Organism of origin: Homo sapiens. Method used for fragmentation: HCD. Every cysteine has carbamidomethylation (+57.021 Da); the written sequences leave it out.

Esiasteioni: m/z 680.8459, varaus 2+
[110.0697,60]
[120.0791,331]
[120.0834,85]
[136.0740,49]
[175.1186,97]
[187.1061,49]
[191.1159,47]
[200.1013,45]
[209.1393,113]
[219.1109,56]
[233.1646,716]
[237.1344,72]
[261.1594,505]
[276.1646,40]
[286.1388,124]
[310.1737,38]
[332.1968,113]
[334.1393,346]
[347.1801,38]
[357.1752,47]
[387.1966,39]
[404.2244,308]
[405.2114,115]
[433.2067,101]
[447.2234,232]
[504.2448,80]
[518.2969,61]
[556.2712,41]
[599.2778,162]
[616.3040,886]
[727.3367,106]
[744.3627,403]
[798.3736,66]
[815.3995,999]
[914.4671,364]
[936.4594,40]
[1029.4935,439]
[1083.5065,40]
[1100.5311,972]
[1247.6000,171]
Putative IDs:
- IFADVAQPDQTR - 99%
PTMs: none | Formula: C59H93N17O20 | Monoisotopic mass: 1359.6783 Da | Species: Homo sapiens | Neutral mass: 1359.677 Da | Stretches of unproven order: P8-D9
Peak labels:
- y1, 175.1186
- y2, 276.1646
- y3, 404.2244
- y5, 616.3040
- y6, 744.3627
- y7, 815.3995
- y8, 914.4671
- y9, 1029.4935
- y10, 1100.5311
- y11, 1247.6000
- b2, 261.1594
- b3, 332.1968
- b4, 447.2234
- y3-17, 387.1966
- y5-17, 599.2778
- y6-17, 727.3367
- y7-17, 798.3736
- y10-17, 1083.5065
- a2, 233.1646
- int. FA-28, 191.1159
- int. AQ, 200.1013
- int. FA, 219.1109
- int. ADV, 286.1388
- int. FAD, 334.1393
- int. ADVA, 357.1752
- int. FADV, 433.2067
- immonium F, 120.0791